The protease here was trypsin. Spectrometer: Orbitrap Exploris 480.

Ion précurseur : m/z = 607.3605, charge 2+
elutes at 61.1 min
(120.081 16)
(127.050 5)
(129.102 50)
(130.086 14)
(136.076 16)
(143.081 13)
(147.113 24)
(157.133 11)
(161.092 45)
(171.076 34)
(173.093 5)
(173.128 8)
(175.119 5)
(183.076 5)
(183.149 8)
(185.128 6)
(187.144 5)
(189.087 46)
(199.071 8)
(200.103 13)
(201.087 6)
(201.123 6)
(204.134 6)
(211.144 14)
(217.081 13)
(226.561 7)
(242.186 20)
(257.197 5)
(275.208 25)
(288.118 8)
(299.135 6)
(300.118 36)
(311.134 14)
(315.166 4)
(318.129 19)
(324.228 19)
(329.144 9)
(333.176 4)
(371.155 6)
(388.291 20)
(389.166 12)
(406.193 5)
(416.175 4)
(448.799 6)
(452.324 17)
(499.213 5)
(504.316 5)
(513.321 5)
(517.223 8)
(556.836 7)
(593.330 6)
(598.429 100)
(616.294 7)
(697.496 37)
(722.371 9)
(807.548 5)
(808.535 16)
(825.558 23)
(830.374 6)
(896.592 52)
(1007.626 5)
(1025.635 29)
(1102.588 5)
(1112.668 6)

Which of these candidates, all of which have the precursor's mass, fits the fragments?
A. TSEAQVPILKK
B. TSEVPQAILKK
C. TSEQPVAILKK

A fits best. b and y ions matched in the spectrum: 17 for A, 11 for B and 11 for C.

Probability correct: 0.99
Ions assigned: 129.102 is y1-H2O; 130.086 is y1-NH3; 147.113 is y1; 161.092 is a2; 171.076 is b2-H2O; 173.093 is int(EA-CO); 183.076 is int(EA-H2O); 183.149 is int(PI-CO); 189.087 is b2; 199.071 is int(SE-H2O); 200.103 is int(AQ); 201.087 is int(EA); 211.144 is int(PI); 217.081 is int(SE); 242.186 is int(LK); 257.197 is y2-H2O; 275.208 is y2; 288.118 is int(SEA); 300.118 is b3-H2O; 311.134 is int(EAQ-H2O); 318.129 is b3; 324.228 is int(PIL); 329.144 is int(EAQ); 371.155 is b4-H2O; 388.291 is y3; 389.166 is b4; 416.175 is int(SEAQ); 448.799 is y8^2+; 452.324 is int(PILK); 499.213 is b5-H2O; 504.316 is y9-H2O^2+; 513.321 is y9^2+; 517.223 is b5; 556.836 is y10^2+; 598.429 is y5; 616.294 is b6; 697.496 is y6; 808.535 is y7-NH3; 825.558 is y7; 896.592 is y8; 1007.626 is y9-H2O; 1025.635 is y9; 1112.668 is y10